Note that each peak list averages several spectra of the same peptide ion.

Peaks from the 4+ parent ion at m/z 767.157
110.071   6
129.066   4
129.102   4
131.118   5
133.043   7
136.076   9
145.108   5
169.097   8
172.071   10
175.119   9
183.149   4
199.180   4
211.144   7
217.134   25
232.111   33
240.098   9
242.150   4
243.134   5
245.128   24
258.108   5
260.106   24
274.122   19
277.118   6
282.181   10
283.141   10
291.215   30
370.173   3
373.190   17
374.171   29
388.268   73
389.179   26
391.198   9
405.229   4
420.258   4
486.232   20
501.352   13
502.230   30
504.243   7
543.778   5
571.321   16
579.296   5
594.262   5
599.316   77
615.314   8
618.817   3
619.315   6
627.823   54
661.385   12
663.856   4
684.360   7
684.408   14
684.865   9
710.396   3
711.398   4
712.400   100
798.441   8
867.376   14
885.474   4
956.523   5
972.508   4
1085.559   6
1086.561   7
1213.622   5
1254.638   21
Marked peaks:
ion	m/z
y1	291.215
y2	388.268
y3	501.352
y4	661.385
y5	798.441
y6	885.474
y7	972.508
y8^2	543.778
y9^2	579.296
y10	1254.638
y10^2	627.823
y11^2	684.360
b2	389.179
b3	486.232
b4	599.316
b5	712.400
b7	956.523
b8	1085.559
b9	1213.622
y10-18^2	618.817
y10-17^2	619.315
a4	571.321
a5	684.408
internal PA	169.097
internal PL-28	183.149
internal PL	211.144
internal PF-28	217.134
internal C(+57.02)V-28	232.111
internal EQ-18	240.098
internal QL	242.150
internal PF	245.128
internal EQ	258.108
internal C(+57.02)V	260.106
internal LC(+57.02)	274.122
internal FE	277.118
internal LPA	282.181
internal PAN	283.141
internal PANS	370.173
internal LC(+57.02)V	373.190
internal PFE	374.171
internal PFEQ	502.230
internal PANSSH	594.262
internal PFEQL	615.314
imm(H)	110.071
imm(C(cam))	133.043
intact tag	145.108
y11^2+i	684.865
b8+i	1086.561
Call: (+144.10)-DEPLLPFEQLLC(+57.02)VLPANSSHC(+57.02)LPK(+144.10)
Assignment confidence: 0.99
Molecular formula: C132[13C]6H221N33[15N]2O39S2
Calculated monoisotopic mass: 3064.5969 Da
Cleavages seen: 18 of 23
Order not shown by the fragments: D1-E2, P6-F7, L10-V13

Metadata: Species: Plasmodium falciparum. These are HCD spectra.